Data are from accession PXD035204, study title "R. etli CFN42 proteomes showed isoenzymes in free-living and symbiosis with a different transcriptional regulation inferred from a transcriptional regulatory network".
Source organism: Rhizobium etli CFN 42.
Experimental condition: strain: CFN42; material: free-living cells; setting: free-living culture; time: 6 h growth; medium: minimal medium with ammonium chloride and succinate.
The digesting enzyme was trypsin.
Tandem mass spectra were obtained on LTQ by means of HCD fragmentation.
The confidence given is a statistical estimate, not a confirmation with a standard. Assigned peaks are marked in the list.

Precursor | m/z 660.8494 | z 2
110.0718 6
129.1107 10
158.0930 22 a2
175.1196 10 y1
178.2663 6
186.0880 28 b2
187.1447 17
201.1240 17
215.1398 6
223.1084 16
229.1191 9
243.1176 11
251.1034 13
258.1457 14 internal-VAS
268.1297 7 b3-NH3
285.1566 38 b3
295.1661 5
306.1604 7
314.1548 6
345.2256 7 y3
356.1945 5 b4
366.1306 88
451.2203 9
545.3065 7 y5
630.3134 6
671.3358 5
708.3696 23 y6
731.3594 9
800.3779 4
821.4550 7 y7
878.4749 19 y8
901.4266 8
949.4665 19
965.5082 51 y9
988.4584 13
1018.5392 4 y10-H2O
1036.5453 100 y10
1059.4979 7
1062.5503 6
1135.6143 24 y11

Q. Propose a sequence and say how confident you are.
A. NAVASGIYAEGIR
Confidence in the match: secure, 99%